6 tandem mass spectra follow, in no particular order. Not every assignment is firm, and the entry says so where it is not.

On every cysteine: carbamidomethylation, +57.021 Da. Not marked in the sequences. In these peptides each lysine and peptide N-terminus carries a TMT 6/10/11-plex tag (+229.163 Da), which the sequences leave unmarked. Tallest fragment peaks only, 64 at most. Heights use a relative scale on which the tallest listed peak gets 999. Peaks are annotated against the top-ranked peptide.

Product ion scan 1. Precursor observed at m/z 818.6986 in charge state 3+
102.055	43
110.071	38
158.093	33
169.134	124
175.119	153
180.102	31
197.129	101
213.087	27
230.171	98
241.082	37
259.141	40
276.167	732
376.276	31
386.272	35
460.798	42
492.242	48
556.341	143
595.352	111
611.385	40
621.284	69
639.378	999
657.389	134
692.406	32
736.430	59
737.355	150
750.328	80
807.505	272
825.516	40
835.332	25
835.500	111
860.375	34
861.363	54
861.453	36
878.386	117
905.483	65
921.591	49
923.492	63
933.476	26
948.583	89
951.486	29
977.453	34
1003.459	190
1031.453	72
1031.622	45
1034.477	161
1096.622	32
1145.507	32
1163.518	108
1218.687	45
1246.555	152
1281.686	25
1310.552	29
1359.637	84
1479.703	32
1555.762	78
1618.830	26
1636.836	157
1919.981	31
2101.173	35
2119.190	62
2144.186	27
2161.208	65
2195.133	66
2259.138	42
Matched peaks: 102.055 = E immonium, 158.093 = y1-NH3, 175.119 = y1, 230.171 = cleaved tag, 259.141 = y2-NH3, 276.167 = y2, 386.272 = b1, 492.242 = y4, 556.341 = b3-H3PO4, 621.284 = y5, 737.355 = b4-H3PO4, 750.328 = y6, 835.332 = b4, 860.375 = y7-H2O, 861.363 = y7-NH3, 878.386 = y7, 933.476 = b6-H3PO4, 977.453 = y8, 1003.459 = a6, 1031.453 = b6, 1034.477 = y9, 1145.507 = y10-H2O, 1163.518 = y10, 1246.555 = y11-CH4SO, 1310.552 = y11, 1359.637 = y12-CH4SO, 1555.762 = y14-CH4SO
Leading candidate: RTS(ph)T(ph)PVIM(ox)EGVQEETDTR
Estimated probability: 0.65
Other contenders: RT(ph)ST(ph)PVIM(ox)EGVQEETDTR, probability 0.35
Same sequence; the site is what is uncertain.
Organism: Homo sapiens

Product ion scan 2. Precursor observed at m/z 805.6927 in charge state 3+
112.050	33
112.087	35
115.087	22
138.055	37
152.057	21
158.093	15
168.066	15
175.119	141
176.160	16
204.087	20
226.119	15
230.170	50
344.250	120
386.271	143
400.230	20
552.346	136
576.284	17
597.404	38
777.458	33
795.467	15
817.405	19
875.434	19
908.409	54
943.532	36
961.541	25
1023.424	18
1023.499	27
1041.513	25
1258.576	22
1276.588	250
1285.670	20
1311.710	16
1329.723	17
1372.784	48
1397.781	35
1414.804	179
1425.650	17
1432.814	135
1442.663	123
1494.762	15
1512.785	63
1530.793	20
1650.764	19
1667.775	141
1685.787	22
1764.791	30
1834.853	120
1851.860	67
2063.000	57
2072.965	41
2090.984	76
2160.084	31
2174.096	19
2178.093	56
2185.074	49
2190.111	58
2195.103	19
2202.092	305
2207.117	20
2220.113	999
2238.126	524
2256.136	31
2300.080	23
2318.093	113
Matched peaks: 112.087 = R-NH3 immonium, 158.093 = y1-NH3, 175.119 = y1, 230.170 = cleaved tag, 386.271 = b1, 552.346 = b3-H3PO4, 777.458 = b5-H3PO4, 875.434 = b5, 908.409 = y8, 1023.424 = y9, 1041.513 = b7-H3PO4, 1258.576 = y11-H2O, 1276.588 = y11, 1442.663 = y13-H3PO4, 1667.775 = y15-H3PO4
Leading candidate: RPS(ph)PQPS(ph)PRDQQSSSSER
Estimated probability: 0.85
Other contenders: anything else, probability 0.15
Elemental formula: C88[13C]4H154N31[15N]O40P2
Matched intensity: 24%
Organism: Homo sapiens

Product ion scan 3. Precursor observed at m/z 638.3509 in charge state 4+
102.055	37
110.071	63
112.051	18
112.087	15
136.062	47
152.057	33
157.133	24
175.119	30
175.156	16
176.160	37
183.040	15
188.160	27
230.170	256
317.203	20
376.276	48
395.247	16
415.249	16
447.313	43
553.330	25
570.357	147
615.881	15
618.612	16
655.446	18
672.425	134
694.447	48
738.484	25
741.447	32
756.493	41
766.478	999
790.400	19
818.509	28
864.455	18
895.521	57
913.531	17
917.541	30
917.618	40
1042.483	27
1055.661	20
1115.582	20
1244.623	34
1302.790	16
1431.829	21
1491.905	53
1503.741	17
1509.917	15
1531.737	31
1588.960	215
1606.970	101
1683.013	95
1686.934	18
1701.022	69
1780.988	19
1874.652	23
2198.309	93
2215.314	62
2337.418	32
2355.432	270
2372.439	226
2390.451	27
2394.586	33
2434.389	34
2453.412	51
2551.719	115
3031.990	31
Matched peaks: 112.087 = R-NH3 immonium, 230.170 = cleaved tag, 317.203 = b1, 376.276 = y1, 447.313 = y2, 553.330 = b3-NH3, 570.357 = b3, 672.425 = y4, 694.447 = internal PPAAK, 741.447 = y5-H3PO4, 766.478 = b5-H3PO4, 864.455 = b5, 895.521 = y7-H3PO4, 1491.905 = y11-H3PO4, 1588.960 = y12-H3PO4, 1686.934 = y12, 1780.988 = b13-H3PO4
Leading candidate: SPRIT(ph)PPAAKPGS(ph)PQAK
Estimated probability: 0.99
Other contenders: none
Elemental formula: C99[13C]12H189N26[15N]3O34P2
Matched intensity: 51%
Organism: Homo sapiens

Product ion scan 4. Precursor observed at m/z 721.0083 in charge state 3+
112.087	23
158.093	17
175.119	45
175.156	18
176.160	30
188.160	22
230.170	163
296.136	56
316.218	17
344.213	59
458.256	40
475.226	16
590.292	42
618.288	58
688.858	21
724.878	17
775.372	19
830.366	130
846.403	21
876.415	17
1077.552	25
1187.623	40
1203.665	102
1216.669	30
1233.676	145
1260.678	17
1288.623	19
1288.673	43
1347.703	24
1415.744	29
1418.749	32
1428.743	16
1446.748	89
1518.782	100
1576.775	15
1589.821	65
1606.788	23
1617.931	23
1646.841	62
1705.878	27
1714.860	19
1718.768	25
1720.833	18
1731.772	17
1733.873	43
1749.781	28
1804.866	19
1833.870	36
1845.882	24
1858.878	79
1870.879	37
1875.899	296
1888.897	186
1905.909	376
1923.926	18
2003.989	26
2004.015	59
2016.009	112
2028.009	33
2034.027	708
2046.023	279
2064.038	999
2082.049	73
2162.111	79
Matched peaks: 112.087 = R-NH3 immonium, 158.093 = y1-NH3, 175.119 = y1, 230.170 = cleaved tag, 316.218 = a1, 344.213 = b1, 458.256 = b2, 475.226 = y5-H3PO4, 590.292 = a3, 618.288 = b3, 775.372 = y9-H3PO4, 830.366 = b5, 876.415 = y10-H3PO4, 1187.623 = b6, 1233.676 = y11-H3PO4, 1260.678 = a7, 1288.673 = b7, 1418.749 = a9, 1428.743 = b9-H2O, 1446.748 = b9, 1714.860 = b13-H3PO4
Leading candidate: NNCPDKTSAAAGS(ph)SSR
Estimated probability: 0.50
Other contenders: NNCPDKTSAAAGSSS(ph)R, probability 0.25; NNCPDKTSAAAGSS(ph)SR, probability 0.20
Same sequence; the site is what is uncertain.
Organism: Homo sapiens

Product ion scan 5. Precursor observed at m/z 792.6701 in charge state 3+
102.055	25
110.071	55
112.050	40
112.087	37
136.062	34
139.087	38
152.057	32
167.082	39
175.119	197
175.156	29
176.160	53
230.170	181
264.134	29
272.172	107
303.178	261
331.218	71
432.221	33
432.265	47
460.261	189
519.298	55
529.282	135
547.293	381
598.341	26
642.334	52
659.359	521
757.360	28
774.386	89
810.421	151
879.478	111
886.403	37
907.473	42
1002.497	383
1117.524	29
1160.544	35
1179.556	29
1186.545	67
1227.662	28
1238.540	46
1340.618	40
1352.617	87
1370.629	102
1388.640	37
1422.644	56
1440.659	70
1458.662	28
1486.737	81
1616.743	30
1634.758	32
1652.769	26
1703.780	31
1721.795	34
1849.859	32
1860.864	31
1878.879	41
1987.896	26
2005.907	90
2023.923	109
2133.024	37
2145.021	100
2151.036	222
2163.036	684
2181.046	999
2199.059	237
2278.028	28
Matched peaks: 102.055 = E immonium, 112.087 = R-NH3 immonium, 175.119 = y1, 230.170 = cleaved tag, 303.178 = y2, 331.218 = b1, 432.221 = y3, 432.265 = a2, 460.261 = b2, 519.298 = a3, 529.282 = b3-H2O, 547.293 = b3, 642.334 = y5-NH3, 659.359 = y5, 757.360 = y6-NH3, 774.386 = y6, 810.421 = b6-H3PO4, 886.403 = y7-NH3, 907.473 = b7-H3PO4, 1002.497 = y8, 1117.524 = y9, 1186.545 = y10-H3PO4, 1370.629 = y12-H3PO4
Leading candidate: TESPPS(ph)PSS(ph)DVEDAREQR
Estimated probability: 0.65
Other contenders: TESPPS(ph)PS(ph)SDVEDAREQR, probability 0.30
Same sequence; the site is what is uncertain.
Organism: Homo sapiens

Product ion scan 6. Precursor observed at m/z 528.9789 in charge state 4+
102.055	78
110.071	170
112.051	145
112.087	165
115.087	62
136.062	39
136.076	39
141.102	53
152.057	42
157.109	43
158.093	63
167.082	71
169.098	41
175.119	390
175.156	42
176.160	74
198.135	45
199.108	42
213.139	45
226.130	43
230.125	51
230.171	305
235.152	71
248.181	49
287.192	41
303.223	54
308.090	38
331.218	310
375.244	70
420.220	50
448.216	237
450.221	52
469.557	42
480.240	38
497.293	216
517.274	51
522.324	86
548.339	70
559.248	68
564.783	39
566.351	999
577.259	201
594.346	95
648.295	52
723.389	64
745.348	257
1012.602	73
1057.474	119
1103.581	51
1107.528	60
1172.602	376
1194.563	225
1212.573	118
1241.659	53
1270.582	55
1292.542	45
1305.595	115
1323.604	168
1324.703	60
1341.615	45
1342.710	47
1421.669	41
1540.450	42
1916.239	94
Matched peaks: 102.055 = E immonium, 110.071 = H immonium, 112.087 = R-NH3 immonium, 157.109 = y1-H2O, 158.093 = y1-NH3, 175.119 = y1, 230.171 = cleaved tag, 303.223 = a1, 331.218 = b1, 448.216 = y4, 497.293 = b3-H3PO4, 559.248 = y5-H2O, 577.259 = y5, 594.346 = b4-H3PO4, 648.295 = y6, 723.389 = b5-H3PO4, 745.348 = y7, 1103.581 = b8-H3PO4, 1107.528 = y10-H3PO4, 1194.563 = y11-H3PO4, 1270.582 = b9-H3PO4, 1292.542 = y11, 1323.604 = y12-H3PO4
Leading candidate: TPS(ph)PESHRS(ph)PAEGSER
Estimated probability: 0.95
Other contenders: none
Elemental formula: C77[13C]4H132N25[15N]O36P2
Matched intensity: 48%
Organism: Homo sapiens

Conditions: Sample from Homo sapiens. The proteins underwent trypsin digestion. The instrument was Q Exactive HF-X. Note that fragments of known charge are reported as if singly charged.